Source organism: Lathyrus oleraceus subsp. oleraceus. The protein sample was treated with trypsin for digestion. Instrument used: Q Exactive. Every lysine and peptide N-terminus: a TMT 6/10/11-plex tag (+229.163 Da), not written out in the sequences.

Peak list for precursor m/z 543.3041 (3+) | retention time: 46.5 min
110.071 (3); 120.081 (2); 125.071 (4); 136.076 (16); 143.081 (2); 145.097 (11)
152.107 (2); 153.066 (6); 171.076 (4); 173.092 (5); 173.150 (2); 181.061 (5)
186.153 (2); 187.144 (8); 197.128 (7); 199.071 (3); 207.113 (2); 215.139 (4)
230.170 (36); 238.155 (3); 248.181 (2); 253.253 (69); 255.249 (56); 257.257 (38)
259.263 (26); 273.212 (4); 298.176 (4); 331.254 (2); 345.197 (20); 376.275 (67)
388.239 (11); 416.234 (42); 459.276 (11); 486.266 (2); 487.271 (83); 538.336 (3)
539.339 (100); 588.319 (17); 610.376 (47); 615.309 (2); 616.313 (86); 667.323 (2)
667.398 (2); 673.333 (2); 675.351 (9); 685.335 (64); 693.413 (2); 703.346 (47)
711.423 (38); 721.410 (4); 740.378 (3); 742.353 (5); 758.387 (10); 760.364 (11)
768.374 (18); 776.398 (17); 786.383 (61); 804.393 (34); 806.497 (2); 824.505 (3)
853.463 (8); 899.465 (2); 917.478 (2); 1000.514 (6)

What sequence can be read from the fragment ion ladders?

The precursor sits at m/z 543.3041 with charge 3+, so the neutral mass is 1626.890 Da.

Here is the y series, read from the C-terminus and starting from water plus a proton (19.018):
y1 376.275: +357.257 = K(+229.16)
y2 539.339: +163.064 = Y
y3 610.376: +71.037 = A
y4 711.423: +101.047 = T
y5 824.505: +113.082 = L/I
Last y -> MH+ (whole peptide): 803.39 = a gap that this step does not resolve

b ladder from the N-terminus, baseline proton = 1.007:
b1 345.197: +344.190 = D with the terminal +229.16
b2 416.234: +71.037 = A
b3 487.271: +71.037 = A
b4 616.313: +129.042 = E
b5 703.346: +87.033 = S
b6 804.393: +101.047 = T
b7 917.478: +113.085 = L/I

The peptide that matches is DAAESTLTAYK, with a calculated mass of 1626.887 Da. Note that the steps do not separate L from I.

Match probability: 0.99
Ion assignments: imm(Y) 136.076, int(AA) 143.081, int(TA-28) 145.097, int(TA) 173.092, int(TL-28) 187.144, int(TL-18) 197.128, int(TL) 215.139, cleaved tag 230.170, b1 345.197, y1 376.275, a2 388.239, b2 416.234, a3 459.276, b3 487.271, y2 539.339, a4 588.319, y3 610.376, b4 616.313, a5 675.351, b5-18 685.335, y4-18 693.413, b5 703.346, y4 711.423, a6 776.398, b6-18 786.383, b6 804.393, y5-18 806.497, y5 824.505, b7-18 899.465, b7 917.478, b8-18 1000.514